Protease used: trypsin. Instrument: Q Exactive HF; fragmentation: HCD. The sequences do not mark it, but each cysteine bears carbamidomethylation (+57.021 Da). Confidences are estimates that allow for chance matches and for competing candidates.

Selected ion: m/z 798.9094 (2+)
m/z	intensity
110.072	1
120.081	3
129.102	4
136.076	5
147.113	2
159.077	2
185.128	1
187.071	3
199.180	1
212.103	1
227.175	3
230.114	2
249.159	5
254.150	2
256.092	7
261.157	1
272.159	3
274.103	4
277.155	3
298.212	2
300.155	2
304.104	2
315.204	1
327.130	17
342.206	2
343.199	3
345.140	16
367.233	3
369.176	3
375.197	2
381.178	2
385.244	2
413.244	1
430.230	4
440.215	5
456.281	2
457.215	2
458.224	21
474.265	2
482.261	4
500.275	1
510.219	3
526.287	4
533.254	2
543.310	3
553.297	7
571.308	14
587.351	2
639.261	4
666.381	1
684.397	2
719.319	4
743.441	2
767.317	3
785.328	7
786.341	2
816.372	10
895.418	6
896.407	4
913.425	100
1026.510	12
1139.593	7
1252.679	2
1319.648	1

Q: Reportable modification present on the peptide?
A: Negative.

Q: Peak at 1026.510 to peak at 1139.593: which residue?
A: The spacing comes out at 113.083. That corresponds to leucine or isoleucine (L/I), residue mass 113.084.

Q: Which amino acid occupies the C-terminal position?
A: Lysine (K).

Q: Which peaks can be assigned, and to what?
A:
147.11 y1 +K
533.25 y4 +EEQ
719.32 y6 +GE
816.37 y7 +P
913.43 y8 +P
457.22 y8^2+
1026.51 y9 +L
1139.59 y10 +L
1252.68 y11 +I
187.07 b2 +DA
274.10 b3 +S
345.14 b4 +A
458.22 b5 +I
571.31 b6 +L
684.40 b7 +L
129.10 y1-H2O
895.42 y8-H2O
896.41 y8-NH3
256.09 b3-H2O
327.13 b4-H2O
440.22 b5-H2O
553.30 b6-H2O
666.38 b7-H2O
159.08 a2
430.23 a5
543.31 a6
185.13 int(AI)
199.18 int(IL-CO)
212.10 int(ASA-H2O)
227.18 int(IL)
230.11 int(ASA)
254.15 int(SAI-H2O)
272.16 int(SAI)
298.21 int(AIL)
343.20 int(ASAI)
381.18 int(PPGE)
385.24 int(SAIL)
510.22 int(PPGEE)
639.26 int(PPGEEE)

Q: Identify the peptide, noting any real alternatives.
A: DASAILLPPGEEEQK
Assignment confidence: 99%

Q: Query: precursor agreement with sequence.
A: Calculated m/z 798.9094 implies an error of 0.0 ppm.

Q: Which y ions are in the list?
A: y1, y4, y6, y7, y8, y9, y10 and y11.